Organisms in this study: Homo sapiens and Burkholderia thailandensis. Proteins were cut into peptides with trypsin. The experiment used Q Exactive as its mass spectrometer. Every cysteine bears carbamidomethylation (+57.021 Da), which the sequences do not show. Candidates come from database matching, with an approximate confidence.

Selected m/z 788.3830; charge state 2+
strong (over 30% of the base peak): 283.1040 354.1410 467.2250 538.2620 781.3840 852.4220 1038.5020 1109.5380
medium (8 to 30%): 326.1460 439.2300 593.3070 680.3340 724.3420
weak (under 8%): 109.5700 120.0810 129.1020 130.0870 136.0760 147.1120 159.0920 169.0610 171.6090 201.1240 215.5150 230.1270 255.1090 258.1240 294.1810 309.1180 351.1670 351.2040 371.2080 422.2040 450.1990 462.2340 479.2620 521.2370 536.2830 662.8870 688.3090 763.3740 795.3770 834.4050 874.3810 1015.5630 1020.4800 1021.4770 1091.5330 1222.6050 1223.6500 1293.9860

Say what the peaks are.
147.1120 is y1 +K, 294.1810 is y2 +F, 351.2040 is y3 +G, 479.2620 is y4 +Q, 536.2830 is y5 +G, 593.3070 is y6 +G, 680.3340 is y7 +S, 781.3840 is y8 +T, 852.4220 is y9 +A, 1038.5020 is y10 +W, 1109.5380 is y11 +A, 169.0610 is b2 +(-17.03)-QG, 283.1040 is b3 +N, 354.1410 is b4 +A, 467.2250 is b5 +L, 538.2620 is b6 +A, 724.3420 is b7 +W, 795.3770 is b8 +A, 129.1020 is y1-H2O, 130.0870 is y1-NH3, 462.2340 is y4-NH3, 763.3740 is y8-H2O, 834.4050 is y9-H2O, 1021.4770 is y10-NH3, 1091.5330 is y11-H2O, 450.1990 is b5-NH3, 521.2370 is b6-NH3, 255.1090 is a3, 326.1460 is a4, 439.2300 is a5, 230.1270 is AW-CO internal, 258.1240 is AW internal, 371.2080 is LAW internal, 120.0810 is imm F, 159.0920 is imm W

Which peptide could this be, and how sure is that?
{"(-17.03)-QGNALAWATSGGQGFK": 0.99}

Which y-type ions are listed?
y1, y2, y3, y4, y5, y6, y7, y8, y9, y10 and y11.

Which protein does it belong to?
Small ribosomal subunit protein uS11 (rpsK, Q2SU51, Burkholderia thailandensis), residues 42 to 57.